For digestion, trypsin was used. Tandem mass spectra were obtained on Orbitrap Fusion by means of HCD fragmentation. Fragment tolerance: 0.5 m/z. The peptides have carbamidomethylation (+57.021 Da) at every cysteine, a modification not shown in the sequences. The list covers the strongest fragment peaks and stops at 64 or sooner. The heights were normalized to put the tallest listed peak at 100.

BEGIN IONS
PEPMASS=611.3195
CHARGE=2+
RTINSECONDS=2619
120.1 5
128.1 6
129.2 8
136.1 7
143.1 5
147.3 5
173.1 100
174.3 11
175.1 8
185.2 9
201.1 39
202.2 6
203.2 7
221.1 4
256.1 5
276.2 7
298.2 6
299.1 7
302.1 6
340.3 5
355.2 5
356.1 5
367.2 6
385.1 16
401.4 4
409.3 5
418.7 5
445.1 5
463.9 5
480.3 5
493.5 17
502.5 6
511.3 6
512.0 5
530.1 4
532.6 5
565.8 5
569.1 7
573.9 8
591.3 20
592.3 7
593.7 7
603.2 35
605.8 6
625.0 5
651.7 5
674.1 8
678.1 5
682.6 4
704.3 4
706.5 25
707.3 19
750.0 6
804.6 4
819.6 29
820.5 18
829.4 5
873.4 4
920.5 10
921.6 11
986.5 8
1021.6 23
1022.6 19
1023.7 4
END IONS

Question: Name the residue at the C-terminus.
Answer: Arginine [R].

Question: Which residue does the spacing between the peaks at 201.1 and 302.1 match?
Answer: Subtraction gives 101.0, which matches the residue mass of threonine (T) (101.0).

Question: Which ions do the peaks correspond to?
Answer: [(591.3, "y(5)"), (706.5, "y(6) +D"), (819.6, "y(7) +L"), (920.5, "y(8) +T"), (1021.6, "y(9) +T"), (201.1, "b(2) +TV"), (302.1, "b(3) +T"), (385.1, "b(4)-H2O"), (173.1, "a(2)"), (603.2, "prec-NH3 2+"), (592.3, "y(5) isotope"), (820.5, "y(7) isotope")]

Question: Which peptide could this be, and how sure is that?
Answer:
1. TVTTLDSLSER | 99%